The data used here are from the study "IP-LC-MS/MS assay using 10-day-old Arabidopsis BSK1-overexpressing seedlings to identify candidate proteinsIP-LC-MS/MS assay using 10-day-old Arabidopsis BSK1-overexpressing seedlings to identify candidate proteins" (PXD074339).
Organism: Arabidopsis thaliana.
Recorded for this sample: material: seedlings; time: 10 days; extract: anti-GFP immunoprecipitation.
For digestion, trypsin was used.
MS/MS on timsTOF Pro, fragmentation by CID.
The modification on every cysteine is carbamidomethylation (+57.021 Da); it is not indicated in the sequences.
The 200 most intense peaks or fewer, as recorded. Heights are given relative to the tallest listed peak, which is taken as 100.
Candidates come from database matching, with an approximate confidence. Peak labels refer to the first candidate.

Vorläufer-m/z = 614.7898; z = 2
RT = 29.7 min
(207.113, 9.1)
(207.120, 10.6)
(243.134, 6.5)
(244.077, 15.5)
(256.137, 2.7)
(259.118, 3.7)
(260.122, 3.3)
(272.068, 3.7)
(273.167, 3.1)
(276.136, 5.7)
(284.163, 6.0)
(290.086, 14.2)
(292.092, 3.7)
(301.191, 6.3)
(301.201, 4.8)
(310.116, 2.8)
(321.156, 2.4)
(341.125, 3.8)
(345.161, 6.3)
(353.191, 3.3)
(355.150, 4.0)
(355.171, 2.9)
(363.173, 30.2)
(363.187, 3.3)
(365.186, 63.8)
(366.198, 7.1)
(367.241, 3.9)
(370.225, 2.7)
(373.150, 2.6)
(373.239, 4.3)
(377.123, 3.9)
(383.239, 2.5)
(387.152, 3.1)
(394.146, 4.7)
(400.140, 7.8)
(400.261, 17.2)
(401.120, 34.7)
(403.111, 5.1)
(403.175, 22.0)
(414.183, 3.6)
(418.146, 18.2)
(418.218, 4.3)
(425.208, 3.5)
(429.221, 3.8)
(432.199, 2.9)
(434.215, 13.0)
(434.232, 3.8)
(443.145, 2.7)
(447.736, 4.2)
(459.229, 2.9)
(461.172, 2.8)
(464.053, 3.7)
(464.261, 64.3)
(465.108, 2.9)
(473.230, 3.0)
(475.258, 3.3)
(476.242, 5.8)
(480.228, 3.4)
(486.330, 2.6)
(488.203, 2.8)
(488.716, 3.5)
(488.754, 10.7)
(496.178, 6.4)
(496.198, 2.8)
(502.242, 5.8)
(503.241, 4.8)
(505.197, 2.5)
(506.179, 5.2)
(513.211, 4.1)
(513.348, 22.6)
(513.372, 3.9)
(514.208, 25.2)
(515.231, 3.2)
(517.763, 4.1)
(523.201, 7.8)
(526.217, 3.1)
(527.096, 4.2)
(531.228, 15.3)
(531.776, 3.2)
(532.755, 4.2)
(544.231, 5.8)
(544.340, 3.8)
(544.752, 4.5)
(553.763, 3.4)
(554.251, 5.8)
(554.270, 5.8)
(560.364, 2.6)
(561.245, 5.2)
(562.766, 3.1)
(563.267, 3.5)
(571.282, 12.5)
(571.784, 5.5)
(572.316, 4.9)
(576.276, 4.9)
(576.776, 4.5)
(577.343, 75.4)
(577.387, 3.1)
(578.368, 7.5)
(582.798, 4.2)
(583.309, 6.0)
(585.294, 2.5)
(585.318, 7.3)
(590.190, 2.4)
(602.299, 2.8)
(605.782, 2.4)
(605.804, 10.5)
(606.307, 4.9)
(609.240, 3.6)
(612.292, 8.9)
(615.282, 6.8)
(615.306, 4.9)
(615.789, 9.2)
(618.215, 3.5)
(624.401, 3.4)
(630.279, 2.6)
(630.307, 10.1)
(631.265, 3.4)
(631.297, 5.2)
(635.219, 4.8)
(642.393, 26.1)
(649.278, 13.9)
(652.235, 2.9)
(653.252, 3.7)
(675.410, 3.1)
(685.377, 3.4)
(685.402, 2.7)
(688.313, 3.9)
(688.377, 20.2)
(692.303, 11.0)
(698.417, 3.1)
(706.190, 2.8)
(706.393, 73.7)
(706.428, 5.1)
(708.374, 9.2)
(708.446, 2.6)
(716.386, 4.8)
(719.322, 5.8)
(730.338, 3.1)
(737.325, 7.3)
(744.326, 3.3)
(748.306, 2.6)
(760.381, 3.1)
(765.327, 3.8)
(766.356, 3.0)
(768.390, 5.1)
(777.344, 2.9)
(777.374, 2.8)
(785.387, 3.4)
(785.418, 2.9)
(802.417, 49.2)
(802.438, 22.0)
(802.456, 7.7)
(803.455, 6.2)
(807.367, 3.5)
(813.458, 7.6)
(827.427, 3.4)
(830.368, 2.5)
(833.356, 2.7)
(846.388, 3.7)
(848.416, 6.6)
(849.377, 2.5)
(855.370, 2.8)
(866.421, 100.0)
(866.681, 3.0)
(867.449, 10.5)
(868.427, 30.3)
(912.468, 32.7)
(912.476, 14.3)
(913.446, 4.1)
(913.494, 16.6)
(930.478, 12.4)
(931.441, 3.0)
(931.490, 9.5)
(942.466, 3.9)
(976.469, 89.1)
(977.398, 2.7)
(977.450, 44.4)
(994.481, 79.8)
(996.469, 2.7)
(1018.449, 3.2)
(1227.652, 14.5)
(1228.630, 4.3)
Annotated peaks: 365.19 = y3, 464.26 = y4, 577.34 = y5, 706.39 = y6, 866.42 = y7, 994.48 = y8, 571.28 = y9++, 363.17 = b3, 523.20 = b4, 652.24 = b5, 765.33 = b6, 301.19 = y3-CH4SO, 400.26 = y4-CH4SO, 513.35 = y5-CH4SO, 642.39 = y6-CH4SO, 688.38 = y6-H2O, 802.42 = y7-CH4SO, 848.42 = y7-H2O, 425.21 = y7-NH3++, 930.48 = y8-CH4SO, 976.47 = y8-H2O, 977.45 = y8-NH3, 562.77 = y9-NH3++, 345.16 = b3-H2O, 505.20 = b4-H2O, 506.18 = b4-NH3, 635.22 = b5-NH3, 748.31 = b6-NH3, 846.39 = b7-H2O, 207.11 = a2, 582.80 = prec-CH4SO++, 605.78 = prec-H2O++, 276.14 = int FQ, 290.09 = int CE, 418.15 = int QCE, 502.24 = int CELV, 531.23 = int QCEL, 563.27 = y9-NH3++ M+1, 571.78 = y9++ M+1, 931.49 = y8-CH4SO M+1
Putative peptide: SFQCELVM(ox)AK 99%
PTMs: oxidation on M8; Bond coverage: 7 of 9; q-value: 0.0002; Measured neutral mass: 1227.565 Da